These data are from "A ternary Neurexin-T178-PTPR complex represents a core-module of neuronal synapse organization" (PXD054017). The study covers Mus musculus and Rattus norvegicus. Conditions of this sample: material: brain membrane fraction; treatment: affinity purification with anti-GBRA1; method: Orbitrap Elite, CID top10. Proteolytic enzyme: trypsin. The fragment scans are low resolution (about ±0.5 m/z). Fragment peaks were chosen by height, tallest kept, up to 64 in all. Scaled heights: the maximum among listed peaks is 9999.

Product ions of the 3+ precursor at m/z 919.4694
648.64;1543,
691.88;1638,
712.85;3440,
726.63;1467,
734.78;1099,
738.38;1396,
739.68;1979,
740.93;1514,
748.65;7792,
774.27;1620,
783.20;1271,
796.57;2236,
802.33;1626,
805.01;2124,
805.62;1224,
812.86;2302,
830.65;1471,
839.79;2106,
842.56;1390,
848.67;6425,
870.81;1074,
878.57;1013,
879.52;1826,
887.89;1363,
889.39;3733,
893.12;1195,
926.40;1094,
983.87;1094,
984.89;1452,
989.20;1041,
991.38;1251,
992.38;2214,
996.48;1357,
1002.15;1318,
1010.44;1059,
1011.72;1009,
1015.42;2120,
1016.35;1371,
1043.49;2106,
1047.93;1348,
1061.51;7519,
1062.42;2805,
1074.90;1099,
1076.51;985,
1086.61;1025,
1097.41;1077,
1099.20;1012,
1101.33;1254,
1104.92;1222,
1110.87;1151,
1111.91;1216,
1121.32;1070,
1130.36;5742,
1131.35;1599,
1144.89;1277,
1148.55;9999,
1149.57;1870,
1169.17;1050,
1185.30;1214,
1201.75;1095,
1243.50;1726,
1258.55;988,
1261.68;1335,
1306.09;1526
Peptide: QEIIKVTEQLIEAISN(deam)GDFESYTK
How sure: 80%
Annotation: 648.64 = b11^2, 712.85 = b12^2, 748.65 = b13^2, 774.27 = y6, 805.01 = b14^2, 848.67 = b15^2, 889.39 = y7, 992.38 = b18^2, 1043.49 = y9-H2O, 1061.51 = y9, 1062.42 = y9 13C, 1130.36 = b20^2, 1148.55 = y10, 1149.57 = y10 13C, 1261.68 = y11